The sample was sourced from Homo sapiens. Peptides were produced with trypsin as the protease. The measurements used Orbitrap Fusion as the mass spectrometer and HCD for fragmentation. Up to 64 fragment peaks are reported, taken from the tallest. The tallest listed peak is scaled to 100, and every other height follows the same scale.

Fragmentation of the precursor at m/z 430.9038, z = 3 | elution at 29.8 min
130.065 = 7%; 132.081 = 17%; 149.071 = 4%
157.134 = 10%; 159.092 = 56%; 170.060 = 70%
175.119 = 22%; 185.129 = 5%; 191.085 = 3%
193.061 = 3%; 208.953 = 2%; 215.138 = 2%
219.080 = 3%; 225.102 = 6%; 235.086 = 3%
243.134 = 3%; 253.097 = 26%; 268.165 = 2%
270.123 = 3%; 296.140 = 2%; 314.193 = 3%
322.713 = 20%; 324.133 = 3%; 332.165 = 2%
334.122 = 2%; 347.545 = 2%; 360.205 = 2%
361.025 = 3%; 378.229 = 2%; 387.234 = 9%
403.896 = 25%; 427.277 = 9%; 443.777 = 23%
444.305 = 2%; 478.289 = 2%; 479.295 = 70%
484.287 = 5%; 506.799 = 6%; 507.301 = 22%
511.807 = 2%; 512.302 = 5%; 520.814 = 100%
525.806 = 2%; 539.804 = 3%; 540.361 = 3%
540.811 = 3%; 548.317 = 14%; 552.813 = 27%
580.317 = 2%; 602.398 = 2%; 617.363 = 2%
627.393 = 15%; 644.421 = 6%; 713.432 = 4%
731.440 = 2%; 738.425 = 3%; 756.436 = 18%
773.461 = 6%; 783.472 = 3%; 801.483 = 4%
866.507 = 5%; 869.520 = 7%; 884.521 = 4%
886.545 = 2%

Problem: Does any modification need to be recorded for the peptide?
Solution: Yes. Modification entry: oxidation on M2.

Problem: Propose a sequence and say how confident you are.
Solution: WM(ox)ALESILRR (0.99)

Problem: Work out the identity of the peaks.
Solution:
mz,ion
157.13,AL-CO internal
159.09,imm W
175.12,y1
185.13,AL internal
191.09,M(ox)A-CO internal
215.14,LE-CO internal
219.08,M(ox)A internal
243.13,LE internal
270.12,b2-CH4SO
314.19,y2-NH3
322.71,y5++
332.17,M(ox)AL internal
334.12,b2
378.23,y6-H2O++
387.23,y6++
427.28,y3-NH3
443.78,y7++
444.31,y3
479.30,y8++
520.81,y9-CH4SO++
540.36,y4-NH3
552.81,y9++
627.39,y5-NH3
644.42,y5
756.44,y6-NH3
773.46,y6
869.52,y7-NH3
886.55,y7

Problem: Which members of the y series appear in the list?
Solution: y1, y3, y5, y6, y7, y8 and y9.

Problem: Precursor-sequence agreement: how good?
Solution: Theory gives m/z 430.9044; the error is then -1.4 ppm.

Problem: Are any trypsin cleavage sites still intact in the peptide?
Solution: After R9; 1 in total.

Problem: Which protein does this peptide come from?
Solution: Receptor tyrosine-protein kinase erbB-2 (ERBB2, P04626), residues 888 to 897.